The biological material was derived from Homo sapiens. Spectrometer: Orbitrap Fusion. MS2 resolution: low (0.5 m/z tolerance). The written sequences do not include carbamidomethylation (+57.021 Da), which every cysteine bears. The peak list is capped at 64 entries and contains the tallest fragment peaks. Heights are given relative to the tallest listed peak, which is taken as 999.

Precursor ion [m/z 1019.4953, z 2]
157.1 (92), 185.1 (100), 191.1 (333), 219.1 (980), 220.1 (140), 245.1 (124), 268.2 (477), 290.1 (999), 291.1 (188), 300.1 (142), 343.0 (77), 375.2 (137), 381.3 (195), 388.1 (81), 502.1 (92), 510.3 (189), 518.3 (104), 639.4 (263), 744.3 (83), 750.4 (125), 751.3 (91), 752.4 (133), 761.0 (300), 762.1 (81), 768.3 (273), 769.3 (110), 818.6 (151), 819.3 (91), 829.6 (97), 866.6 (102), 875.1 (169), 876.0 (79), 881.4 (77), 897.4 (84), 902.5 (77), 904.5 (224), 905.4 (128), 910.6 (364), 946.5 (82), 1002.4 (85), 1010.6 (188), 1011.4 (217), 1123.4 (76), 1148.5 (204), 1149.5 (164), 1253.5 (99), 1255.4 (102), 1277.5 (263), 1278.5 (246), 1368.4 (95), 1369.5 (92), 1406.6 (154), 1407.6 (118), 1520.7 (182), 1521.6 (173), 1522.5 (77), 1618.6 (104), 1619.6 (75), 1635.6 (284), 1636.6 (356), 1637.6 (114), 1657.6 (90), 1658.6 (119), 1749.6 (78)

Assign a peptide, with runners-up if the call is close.
FAALDNEEEDK[Label:13C(6)15N(2)]EEEIIK[Label:13C(6)15N(2)] (almost certain, 99%)

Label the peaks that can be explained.
191.1 (a2) | 219.1 (b2) | 268.2 (y2) | 290.1 (b3) | 375.2 (a4) | 381.3 (y3) | 510.3 (y4) | 518.3 (b5) | 639.4 (y5 or y10++) | 744.3 (b7-NH3) | 750.4 (y6-H2O) | 761.0 (y12++) | 768.3 (y6) | 769.3 (y6 iso1) | 818.6 (y13++) | 875.1 (y14++) | 904.5 (y7) | 905.4 (y7 iso1) | 910.6 (y15++) | 1002.4 (b9-NH3 or y8-NH3) | 1010.6 (parent-H2O++) | 1148.5 (y9) | 1149.5 (y9 iso1) | 1253.5 (b11-NH3) | 1277.5 (y10) | 1278.5 (y10 iso1) | 1406.6 (y11) | 1407.6 (y11 iso1) | 1520.7 (y12) | 1521.6 (y12 iso1) | 1635.6 (y13) | 1636.6 (y13 iso1) | 1657.6 (b14)